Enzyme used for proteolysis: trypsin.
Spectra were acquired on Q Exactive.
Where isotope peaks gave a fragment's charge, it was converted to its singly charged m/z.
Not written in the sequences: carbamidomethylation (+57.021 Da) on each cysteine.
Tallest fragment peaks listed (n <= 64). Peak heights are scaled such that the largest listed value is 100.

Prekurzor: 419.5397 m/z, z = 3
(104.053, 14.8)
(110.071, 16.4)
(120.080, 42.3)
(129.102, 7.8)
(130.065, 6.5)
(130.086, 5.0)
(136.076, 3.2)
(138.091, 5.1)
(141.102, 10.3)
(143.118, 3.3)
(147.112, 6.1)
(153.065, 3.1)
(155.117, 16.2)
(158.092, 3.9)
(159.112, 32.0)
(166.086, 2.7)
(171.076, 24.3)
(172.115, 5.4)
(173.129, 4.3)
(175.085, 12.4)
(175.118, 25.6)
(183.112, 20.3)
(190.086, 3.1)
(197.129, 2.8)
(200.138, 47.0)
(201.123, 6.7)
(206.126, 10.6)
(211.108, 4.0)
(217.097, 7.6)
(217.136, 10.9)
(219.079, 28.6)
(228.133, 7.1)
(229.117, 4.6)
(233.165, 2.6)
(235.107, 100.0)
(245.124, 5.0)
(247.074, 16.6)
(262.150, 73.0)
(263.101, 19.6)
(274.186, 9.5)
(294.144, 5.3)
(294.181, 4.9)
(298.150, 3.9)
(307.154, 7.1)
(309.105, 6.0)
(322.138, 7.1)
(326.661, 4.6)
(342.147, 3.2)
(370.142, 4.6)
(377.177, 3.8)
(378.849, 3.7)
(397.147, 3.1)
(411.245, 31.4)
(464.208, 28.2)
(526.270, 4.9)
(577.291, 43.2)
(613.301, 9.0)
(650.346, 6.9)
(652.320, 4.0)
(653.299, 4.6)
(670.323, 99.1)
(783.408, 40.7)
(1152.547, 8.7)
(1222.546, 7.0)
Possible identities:
1. NLDMLGSDHVR - 99%
PTMs: none; Molecular formula: C51H85N17O18S; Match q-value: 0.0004
Peak annotations: 104.053 -> imm. M | 110.071 -> imm. H | 158.092 -> y1-NH3 | 175.118 -> y1 | 200.138 -> a2 | 206.126 -> y3^2 | 211.108 -> b2-NH3 | 228.133 -> b2 | 274.186 -> y2 | 298.150 -> y5-H2O^2 | 307.154 -> y5^2 | 326.661 -> y6-H2O^2 | 397.147 -> int(GSDH) | 411.245 -> y3 | 526.270 -> y4 | 613.301 -> y5 | 653.299 -> y6-NH3 | 670.323 -> y6 | 783.408 -> y7